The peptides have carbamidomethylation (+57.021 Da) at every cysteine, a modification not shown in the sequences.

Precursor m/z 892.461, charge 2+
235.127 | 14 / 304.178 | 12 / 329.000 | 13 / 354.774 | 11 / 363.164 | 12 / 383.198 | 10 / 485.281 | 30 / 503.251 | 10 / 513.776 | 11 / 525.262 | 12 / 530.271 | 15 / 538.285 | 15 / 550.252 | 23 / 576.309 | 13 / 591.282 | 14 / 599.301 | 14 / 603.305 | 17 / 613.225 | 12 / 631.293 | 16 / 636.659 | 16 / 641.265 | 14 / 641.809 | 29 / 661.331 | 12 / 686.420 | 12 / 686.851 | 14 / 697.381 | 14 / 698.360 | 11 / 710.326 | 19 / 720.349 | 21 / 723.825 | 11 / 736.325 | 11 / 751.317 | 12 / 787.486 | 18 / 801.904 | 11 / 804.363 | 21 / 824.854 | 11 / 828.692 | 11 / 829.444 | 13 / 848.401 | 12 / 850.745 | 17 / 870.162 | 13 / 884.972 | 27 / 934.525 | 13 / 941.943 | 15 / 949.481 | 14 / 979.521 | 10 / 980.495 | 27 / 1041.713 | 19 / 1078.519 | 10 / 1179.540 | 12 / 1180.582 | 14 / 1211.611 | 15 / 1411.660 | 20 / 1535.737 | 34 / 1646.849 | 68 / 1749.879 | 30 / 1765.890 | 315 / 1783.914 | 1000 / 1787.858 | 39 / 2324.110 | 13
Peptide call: HPQLDCVFTLAQNLK
Confidence in the match: fairly high, 90%
Modified residues: only the fixed ones
Theoretical neutral mass: 1782.9087 Da
Taxon: Mus musculus
Measured neutral mass: 1782.907 Da
Marked peaks: 485.281: y4-NH3 | 591.282: b5 | 641.809: b11²⁺ | 686.420: y6 | 751.317: b6 | 934.525: y8 | 1211.611: b10 | 1646.849: y14 | 1783.914: p

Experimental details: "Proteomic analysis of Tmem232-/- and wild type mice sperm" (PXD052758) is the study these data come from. The sample was taken from Mus musculus. Recorded for this sample: material: sperm from caudal epididymis; time: 8 weeks old; multiplexed genotypes: Tmem232 knockout and wild type. The digest was prepared with trypsin. The mass spectrometer was timsTOF Pro. Fragment peaks have been charge-reduced to 1+ wherever their charge could be determined.